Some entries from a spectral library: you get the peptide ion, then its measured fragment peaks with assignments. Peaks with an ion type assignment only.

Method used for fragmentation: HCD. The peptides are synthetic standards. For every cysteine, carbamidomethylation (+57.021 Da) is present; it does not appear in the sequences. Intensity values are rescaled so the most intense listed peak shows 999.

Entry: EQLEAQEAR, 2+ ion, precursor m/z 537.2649
175.119=70 "y1"
240.098=547 "b2-H2O"
241.082=72 "b2-NH3"
243.134=239 "int. LE"
246.156=187 "y2"
258.109=388 "b2"
314.171=72 "int. LEA"
329.146=26 "int. EAQ"
353.182=552 "b3-H2O"
371.193=77 "b3"
375.199=285 "y3"
399.709=56 "y7-H2O++"
408.714=261 "y7++"
463.739=45 "y8-H2O++"
472.744=32 "y8++"
482.225=248 "b4-H2O"
486.230=31 "y4-NH3"
500.236=29 "b4"
503.258=454 "y4"
528.260=47 "precursor-H2O++"
528.754=104 "precursor-NH3++"
553.262=90 "b5-H2O"
557.268=50 "y5-NH3"
574.295=999 "y5"
685.328=66 "y6-H2O"
686.315=34 "y6-NH3"
703.337=758 "y6"
810.364=26 "b7-H2O"
816.422=643 "y7"
Reliability: very strong

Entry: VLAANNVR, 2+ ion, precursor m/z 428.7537
115.087=15 "int. AA-CO"
143.082=24 "int. AA"
157.134=22 "int. LA-CO"
175.119=30 "y1"
185.130=36 "int. LA"
185.165=629 "a2"
213.160=303 "b2"
214.119=27 "int. NV"
284.197=53 "b3"
322.677=19 "y6++"
379.219=40 "y7++"
388.228=39 "y3"
502.273=90 "y4"
573.310=213 "y5"
644.347=999 "y6"
757.432=107 "y7"
Reliability: very strong